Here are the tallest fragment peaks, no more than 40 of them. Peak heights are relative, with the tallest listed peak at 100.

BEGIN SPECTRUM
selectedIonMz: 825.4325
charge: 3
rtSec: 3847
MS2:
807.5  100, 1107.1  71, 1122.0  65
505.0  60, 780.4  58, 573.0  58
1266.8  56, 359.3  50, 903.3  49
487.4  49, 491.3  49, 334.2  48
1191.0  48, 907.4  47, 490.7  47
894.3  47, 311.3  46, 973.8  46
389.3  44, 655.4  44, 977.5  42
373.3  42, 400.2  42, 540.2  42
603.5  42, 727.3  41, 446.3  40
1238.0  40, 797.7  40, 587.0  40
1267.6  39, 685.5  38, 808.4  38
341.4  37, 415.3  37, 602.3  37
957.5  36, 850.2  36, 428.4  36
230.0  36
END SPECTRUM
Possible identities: no reliable match

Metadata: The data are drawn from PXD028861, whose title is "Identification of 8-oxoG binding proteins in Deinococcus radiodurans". This sample is of Deinococcus radiodurans R1 = ATCC 13939 = DSM 20539 origin. Conditions of this sample: strain: R1 (ATCC 13939); material: whole-cell lysate; genotype: wild type; treatment: 8-oxoG-modified RNA bait; medium: TGY; time: harvested at OD600 0.8; extract: RNA affinity pull-down eluate. Enzymatic digestion was performed using trypsin. Peptides were fragmented with HCD. Fragment masses are of low resolution, good to about 0.5 m/z.